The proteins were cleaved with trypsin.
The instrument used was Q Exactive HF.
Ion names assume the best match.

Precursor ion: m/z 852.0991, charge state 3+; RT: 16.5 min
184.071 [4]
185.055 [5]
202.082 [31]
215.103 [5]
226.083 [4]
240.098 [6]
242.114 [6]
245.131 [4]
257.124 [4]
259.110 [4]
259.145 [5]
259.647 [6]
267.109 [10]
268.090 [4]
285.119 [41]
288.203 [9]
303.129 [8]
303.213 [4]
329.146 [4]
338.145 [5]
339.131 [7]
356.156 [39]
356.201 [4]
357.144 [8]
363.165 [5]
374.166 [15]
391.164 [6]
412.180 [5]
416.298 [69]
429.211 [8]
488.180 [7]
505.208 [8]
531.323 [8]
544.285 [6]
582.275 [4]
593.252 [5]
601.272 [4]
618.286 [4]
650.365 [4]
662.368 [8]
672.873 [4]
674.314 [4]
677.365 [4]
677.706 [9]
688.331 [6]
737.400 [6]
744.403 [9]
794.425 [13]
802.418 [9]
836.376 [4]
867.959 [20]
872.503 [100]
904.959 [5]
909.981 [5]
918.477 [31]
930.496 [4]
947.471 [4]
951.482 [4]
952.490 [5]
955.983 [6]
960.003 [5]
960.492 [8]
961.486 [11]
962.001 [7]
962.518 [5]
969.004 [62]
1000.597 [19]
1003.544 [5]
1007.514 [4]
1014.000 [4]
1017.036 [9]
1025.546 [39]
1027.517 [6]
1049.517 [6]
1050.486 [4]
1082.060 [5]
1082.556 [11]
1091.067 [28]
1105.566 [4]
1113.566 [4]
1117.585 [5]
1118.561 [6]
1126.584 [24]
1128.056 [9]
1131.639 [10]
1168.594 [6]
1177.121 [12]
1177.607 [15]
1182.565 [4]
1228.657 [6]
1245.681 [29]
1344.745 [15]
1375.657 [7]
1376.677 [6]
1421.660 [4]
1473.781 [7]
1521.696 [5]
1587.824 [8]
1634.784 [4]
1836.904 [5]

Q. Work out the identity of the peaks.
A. {"y2 +RK": 303.213, "y3 +L": 416.298, "y4 +D": 531.323, "y5 +M": 662.368, "y7 +PI": 872.503, "y8 +K": 1000.597, "y9 +M": 1131.639, "y10 +N": 1245.681, "y11 +V": 1344.745, "y11++": 672.873, "y12 +E": 1473.781, "y12++": 737.400, "y13 +N": 1587.824, "y13++": 794.425, "y14++ +F": 867.959, "y15++ +T": 918.477, "y16++ +T": 969.004, "y17++ +L": 1025.546, "y18++ +M": 1091.067, "y19++ +A": 1126.584, "y20++ +T": 1177.121, "b2 +NS": 202.082, "b3 +T": 303.129, "b4 +A": 374.166, "b5 +M": 505.208, "b6 +L": 618.286, "y10-NH3": 1228.657, "y16-H2O++": 960.003, "y16-NH3++": 960.492, "y17-NH3++": 1017.036, "y18-H2O++": 1082.060, "y18-NH3++": 1082.556, "y19-H2O++": 1117.585, "y20-NH3++": 1168.594, "b2-H2O": 184.071, "b2-NH3": 185.055, "b3-H2O": 285.119, "b4-H2O": 356.156, "b4-NH3": 357.144, "b5-NH3": 488.180, "b6-NH3": 601.272, "internal ML": 245.131, "internal TFN": 363.165, "internal FNE": 391.164}

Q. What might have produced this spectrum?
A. NSTAMLTTFNEVNMKPIMDLRK
Estimated probability: 99%
Next best: none close

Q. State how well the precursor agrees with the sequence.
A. Calculated m/z: 852.0991; error: +0.1 ppm.